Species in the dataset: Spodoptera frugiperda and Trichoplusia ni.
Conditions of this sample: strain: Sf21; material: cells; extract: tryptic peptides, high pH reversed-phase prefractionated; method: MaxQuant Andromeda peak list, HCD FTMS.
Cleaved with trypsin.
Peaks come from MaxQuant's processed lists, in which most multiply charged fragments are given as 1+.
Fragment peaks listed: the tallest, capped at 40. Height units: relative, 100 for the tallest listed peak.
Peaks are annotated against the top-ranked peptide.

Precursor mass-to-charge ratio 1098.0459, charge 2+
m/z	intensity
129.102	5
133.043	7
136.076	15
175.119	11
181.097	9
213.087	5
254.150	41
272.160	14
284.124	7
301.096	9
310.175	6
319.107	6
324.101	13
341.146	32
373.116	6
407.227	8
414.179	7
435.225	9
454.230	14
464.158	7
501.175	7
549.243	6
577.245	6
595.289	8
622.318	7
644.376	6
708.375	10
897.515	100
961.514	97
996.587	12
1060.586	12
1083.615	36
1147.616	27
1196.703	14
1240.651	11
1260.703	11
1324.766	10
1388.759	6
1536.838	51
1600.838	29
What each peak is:
  175.119 y1 +R
  595.289 y5
  708.375 y6 +I
  961.514 y9 +PGV
  1060.586 y10 +V
  1147.616 y11 +S
  1260.703 y12 +L
  1388.759 y13 +Q
  1600.838 y15 +PD
  272.160 b3 +GTI
  435.225 b4 +Y
  644.376 y6-CH4SO
  897.515 y9-CH4SO
  996.587 y10-CH4SO
  1083.615 y11-CH4SO
  1196.703 y12-CH4SO
  1324.766 y13-CH4SO
  1536.838 y15-CH4SO
  254.150 b3-H2O
  577.245 b5-H2O
  407.227 a4
  213.087 internal PD
  324.101 internal YC[Carbamidomethyl]
  341.146 internal PDQ
  373.116 internal C[Carbamidomethyl]PD
  454.230 internal PDQL
  501.175 internal C[Carbamidomethyl]PDQ
  133.043 C(cam) immonium
  136.076 Y immonium
Best hit: GTIYC[Carbamidomethyl]PDQLSVPGVITAM[Oxidation]TR
How sure: 99%
PTMs: carbamidomethylation on C5 and oxidation on M18
Molecular formula: C94H155N25O31S2
Theoretical neutral mass: 2194.0762 Da
Error: +0.5 ppm
Observed mass: 2194.077 Da
Order taken from the database: G1-I3, P6-D7, P12-V14, T16-T19